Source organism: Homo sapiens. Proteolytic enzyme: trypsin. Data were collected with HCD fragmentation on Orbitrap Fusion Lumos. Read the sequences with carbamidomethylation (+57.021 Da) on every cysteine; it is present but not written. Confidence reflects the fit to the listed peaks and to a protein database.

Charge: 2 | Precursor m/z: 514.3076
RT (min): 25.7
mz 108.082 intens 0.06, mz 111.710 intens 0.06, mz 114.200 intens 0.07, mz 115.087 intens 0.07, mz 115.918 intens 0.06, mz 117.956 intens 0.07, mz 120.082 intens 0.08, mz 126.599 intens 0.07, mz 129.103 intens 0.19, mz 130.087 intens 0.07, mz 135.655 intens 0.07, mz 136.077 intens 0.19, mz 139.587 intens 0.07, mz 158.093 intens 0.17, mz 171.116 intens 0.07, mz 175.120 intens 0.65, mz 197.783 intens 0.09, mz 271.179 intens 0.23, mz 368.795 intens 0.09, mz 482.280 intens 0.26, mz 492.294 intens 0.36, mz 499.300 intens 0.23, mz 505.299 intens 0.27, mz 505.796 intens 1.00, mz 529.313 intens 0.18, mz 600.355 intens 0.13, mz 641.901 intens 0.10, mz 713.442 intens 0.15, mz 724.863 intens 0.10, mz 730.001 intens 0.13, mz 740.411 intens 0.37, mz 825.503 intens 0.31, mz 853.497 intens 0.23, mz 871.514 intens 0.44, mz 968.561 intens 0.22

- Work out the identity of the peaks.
  y1-NH3 158.093; internal GL 171.116; y1 175.120; y2-NH3 271.179; y5-NH3 482.280; y5 499.300; precursor-H2O++ 505.299; precursor-NH3++ 505.796; b5 529.313; y6 600.355; y7 713.442; b8 740.411; a9 825.503; b9 853.497; y9 871.514

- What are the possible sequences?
  RSAITPGGLR
Probability correct: 99%
Next best: -